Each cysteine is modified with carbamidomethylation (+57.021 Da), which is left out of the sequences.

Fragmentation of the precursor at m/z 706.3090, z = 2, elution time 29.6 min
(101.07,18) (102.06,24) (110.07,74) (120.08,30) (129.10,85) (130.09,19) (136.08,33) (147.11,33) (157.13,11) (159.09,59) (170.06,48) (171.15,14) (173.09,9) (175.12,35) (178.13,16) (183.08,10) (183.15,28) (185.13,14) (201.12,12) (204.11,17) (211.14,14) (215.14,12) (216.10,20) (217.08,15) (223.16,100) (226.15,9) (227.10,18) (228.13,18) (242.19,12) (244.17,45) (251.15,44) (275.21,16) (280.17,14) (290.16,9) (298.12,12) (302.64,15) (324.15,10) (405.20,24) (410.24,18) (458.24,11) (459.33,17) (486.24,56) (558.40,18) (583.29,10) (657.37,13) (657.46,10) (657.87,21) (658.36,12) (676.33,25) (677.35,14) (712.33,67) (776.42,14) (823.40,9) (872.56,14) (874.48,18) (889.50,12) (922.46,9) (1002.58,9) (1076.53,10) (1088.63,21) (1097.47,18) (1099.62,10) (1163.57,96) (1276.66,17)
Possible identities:
1) WQCNFPDGYPK [99%]
Precursor error: +0.5 ppm
Explained intensity: 25%
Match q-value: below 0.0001
Source protein: UDP-glucose 4-epimerase (EmuJ_000984800, A0A068YIL7)
Observed mass: 1410.603 Da
Stretches of unproven order: W1-Q2, C3-N4, P6-Y9
Ion assignments: 101.07 Imm-Q | 120.08 Imm-F | 129.10 y1-H2O+ | 130.09 y1-NH3+ | 136.08 Imm-Y | 147.11 y1+ | 159.09 Imm-W | 226.15 y2-H2O+ | 244.17 y2+ | 298.12 b2-NH3+ | 676.33 y6+ | 823.40 y7+ | 1097.47 y9+

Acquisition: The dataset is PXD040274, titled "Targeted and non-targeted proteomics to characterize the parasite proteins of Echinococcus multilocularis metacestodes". The sample under study is from Echinococcus multilocularis. Conditions of this sample: material: metacestode vesicle tissue; method: nanoLC C18, Q Exactive, data-dependent label-free. Protease: trypsin. Fragmented by HCD.